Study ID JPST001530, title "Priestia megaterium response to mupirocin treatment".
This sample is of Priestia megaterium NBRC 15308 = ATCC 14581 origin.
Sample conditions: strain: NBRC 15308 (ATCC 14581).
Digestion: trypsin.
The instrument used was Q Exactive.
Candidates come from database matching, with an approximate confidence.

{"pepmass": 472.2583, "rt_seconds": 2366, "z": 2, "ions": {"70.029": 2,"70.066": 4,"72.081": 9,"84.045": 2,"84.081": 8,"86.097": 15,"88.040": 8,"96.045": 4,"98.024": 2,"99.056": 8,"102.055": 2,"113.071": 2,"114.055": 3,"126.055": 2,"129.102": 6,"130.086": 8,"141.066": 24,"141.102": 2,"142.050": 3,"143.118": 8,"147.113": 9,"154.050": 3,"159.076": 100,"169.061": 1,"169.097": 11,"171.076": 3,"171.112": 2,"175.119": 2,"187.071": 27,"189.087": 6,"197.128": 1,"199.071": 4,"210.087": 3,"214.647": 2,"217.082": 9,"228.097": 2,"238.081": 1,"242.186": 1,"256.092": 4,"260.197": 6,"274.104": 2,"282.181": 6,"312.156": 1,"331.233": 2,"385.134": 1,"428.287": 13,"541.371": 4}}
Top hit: DASELPAIK (very strong)
Formula: C41H70N10O15; Error: -0.2 ppm; Bond coverage: 7 of 8; Species: Priestia megaterium; Observed mass: 942.502 Da; Stretches of unproven order: D1-A2
Peak assignments: 70.066 -> imm(P); 84.045 -> imm(E-H2O); 84.081 -> imm(K-NH3); 86.097 -> imm(L/I); 88.040 -> a1; 102.055 -> imm(E); 129.102 -> y1-H2O; 130.086 -> y1-NH3; 141.102 -> int. PA-CO; 147.113 -> y1; 159.076 -> a2; 169.061 -> b2-H2O; 169.097 -> int. PA; 187.071 -> b2; 189.087 -> int. SE-CO; 199.071 -> int. SE-H2O; 214.647 -> y4++; 217.082 -> int. SE; 242.186 -> y2-H2O; 256.092 -> b3-H2O; 260.197 -> y2; 274.104 -> b3; 282.181 -> int. LPA; 331.233 -> y3; 385.134 -> b4-H2O; 428.287 -> y4; 541.371 -> y5